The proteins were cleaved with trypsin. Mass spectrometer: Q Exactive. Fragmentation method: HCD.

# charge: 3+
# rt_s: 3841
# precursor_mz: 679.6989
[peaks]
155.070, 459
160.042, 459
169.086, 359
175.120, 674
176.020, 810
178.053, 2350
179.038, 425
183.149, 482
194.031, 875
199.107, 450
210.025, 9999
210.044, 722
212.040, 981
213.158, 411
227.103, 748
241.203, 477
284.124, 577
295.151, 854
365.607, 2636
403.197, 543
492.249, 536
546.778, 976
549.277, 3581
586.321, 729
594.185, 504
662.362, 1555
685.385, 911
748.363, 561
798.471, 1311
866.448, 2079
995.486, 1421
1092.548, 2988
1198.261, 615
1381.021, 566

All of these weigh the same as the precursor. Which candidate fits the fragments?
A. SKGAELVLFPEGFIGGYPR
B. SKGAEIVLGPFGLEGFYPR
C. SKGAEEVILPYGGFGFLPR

Which one? A, SKGAELVLFPEGFIGGYPR.

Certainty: confident
Peak annotations: 175.120: y1 | 492.249: y4 | 549.277: y5 | 662.362: y6 | 866.448: y8 | 995.486: y9 | 1092.548: y10 | 546.778: y10^2 | 586.321: b6 | 685.385: b7 | 798.471: b8 | 199.107: b2-17 | 284.124: int PEG